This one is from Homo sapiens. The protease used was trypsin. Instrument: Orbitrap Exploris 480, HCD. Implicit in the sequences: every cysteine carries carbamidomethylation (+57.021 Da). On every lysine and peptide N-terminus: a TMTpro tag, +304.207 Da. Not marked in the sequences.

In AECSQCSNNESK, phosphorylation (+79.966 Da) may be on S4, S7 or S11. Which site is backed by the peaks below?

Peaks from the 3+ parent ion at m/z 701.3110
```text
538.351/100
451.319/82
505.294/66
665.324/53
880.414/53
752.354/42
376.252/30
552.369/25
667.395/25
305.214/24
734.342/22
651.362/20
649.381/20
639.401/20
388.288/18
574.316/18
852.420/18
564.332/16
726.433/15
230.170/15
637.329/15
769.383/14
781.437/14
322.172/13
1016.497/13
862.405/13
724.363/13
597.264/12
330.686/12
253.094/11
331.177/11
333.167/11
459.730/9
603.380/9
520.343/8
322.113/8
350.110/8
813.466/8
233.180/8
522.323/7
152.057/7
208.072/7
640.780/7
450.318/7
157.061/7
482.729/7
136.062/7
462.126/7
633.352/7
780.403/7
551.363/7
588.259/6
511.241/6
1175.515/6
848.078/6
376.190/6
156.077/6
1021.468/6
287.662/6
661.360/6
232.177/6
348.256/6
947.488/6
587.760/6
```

The site is S7, and the peptide is written AECSQCS(ph)NNESK. The ions b4 at 752.354 and b5 at 880.414 fit S7 and not S4. Compatible with y2 at 538.351, y3 at 667.395 and y4 at 781.437: S7. Not compatible: S11.

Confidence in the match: 99%
Fragment annotation: {"305.214": "cleaved tag", "348.256": "a1", "376.252": "b1", "451.319": "y1", "505.294": "b2", "520.343": "y2-H2O", "538.351": "y2", "637.329": "a3", "649.381": "y3-H2O", "665.324": "b3", "667.395": "y3", "724.363": "a4", "734.342": "b4-H2O", "752.354": "b4", "781.437": "y4", "852.420": "a5", "862.405": "b5-H2O", "880.414": "b5"}